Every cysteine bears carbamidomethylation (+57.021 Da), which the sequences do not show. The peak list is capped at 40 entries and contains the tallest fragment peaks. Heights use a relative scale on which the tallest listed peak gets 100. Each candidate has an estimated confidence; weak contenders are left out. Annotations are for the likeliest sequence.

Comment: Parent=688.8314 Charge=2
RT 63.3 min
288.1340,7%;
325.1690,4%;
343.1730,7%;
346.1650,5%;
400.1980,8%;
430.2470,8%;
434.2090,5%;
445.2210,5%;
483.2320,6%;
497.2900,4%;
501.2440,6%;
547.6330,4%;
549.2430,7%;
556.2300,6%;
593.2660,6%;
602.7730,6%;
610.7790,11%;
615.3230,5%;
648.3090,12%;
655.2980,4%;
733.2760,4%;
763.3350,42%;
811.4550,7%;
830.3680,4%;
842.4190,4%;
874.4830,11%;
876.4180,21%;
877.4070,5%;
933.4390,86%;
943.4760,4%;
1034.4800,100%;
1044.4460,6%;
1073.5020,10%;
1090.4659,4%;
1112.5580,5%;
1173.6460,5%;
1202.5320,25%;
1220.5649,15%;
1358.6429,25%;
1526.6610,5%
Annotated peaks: 288.1340 -> int. WT | 325.1690 -> b3-H2O | 343.1730 -> b3 | 434.2090 -> y3 | 483.2320 -> b5-H2O | 501.2440 -> b5 | 549.2430 -> y4 | 610.7790 -> y10^2+ | 648.3090 -> y5 | 763.3350 -> y6 | 876.4180 -> y7 | 933.4390 -> y8 | 1034.4800 -> y9 | 1202.5320 -> b11 | 1220.5649 -> y10
Candidate: GVWTGLDVDVCR (secure)
Modified residues: only the fixed ones | Cleavages seen: 9 of 11 | Order not fixed by the main ion series: G1-V2, V10-C11

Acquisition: The peptides come from proteins digested with trypsin. MS used: timsTOF Pro.